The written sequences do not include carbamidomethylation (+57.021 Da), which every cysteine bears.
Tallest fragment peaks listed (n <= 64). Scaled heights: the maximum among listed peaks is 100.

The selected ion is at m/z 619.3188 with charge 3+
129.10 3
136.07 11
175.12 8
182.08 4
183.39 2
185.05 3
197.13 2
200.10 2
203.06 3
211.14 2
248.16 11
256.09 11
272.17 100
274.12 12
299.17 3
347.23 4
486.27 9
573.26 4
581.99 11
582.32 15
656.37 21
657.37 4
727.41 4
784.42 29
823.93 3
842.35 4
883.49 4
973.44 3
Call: DSAEGIASELVGAGLVDPR
Probability correct: 0.99
PTMs: none | Molecular formula: C78H130N22O30 | Matched intensity: 75% | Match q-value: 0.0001 | Source protein: non-specific serine/threonine protein kinase (NEZAVI_LOCUS5121, A0A9P0EGJ3) | Order taken from the database: D1-S2, A3-I6, A7-L10, G14-L15, V16-D17
Fragment annotation: 175.12 is y1 | 185.05 is b2-H2O | 203.06 is b2 | 256.09 is b3-H2O | 272.17 is y2 | 299.17 is internal GAGL | 486.27 is y4 | 573.26 is b6 | 582.32 is y5-NH3 | 656.37 is y6 | 727.41 is y7 | 784.42 is y8 | 842.35 is b9-H2O | 883.49 is y9 | 973.44 is b10

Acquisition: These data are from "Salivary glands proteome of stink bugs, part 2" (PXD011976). The sample comes from Nezara viridula. The sample: material: salivary glands; sex and stage: mature female; extract: soluble protein extract, trypsin digest. The proteins were cleaved with trypsin. The spectra were recorded on Q Exactive Plus.